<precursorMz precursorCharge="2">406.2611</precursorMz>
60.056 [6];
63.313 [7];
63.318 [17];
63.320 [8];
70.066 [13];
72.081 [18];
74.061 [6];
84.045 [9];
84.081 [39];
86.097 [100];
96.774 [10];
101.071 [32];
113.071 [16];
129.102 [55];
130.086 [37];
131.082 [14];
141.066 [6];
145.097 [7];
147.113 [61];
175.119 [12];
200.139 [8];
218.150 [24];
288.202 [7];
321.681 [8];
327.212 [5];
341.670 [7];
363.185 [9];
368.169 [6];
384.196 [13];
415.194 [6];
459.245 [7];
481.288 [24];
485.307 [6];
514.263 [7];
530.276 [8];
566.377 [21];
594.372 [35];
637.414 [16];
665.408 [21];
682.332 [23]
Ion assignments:
ion	m/z
Imm-P	70.066
Imm-K-NH3	84.081
Imm-L/I	86.097
y1-H2O	129.102
y1-NH3	130.086
y1	147.113
y2-H2O	200.139
y2	218.150
b2	327.212
b4	481.288
y5	485.307
a5	566.377
b5	594.372
a6	637.414
b6	665.408
Shortlist:
- [+57.0215]-RLPGLAK [0.50]
- none of these [0.50]
Precursor neutral mass: 810.508 Da

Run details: Recorded for this sample: organism: Synechococcus; treatment: cyanophage infection. The digest was prepared with trypsin. Acquisition details: instrument Q Exactive, fragmentation HCD.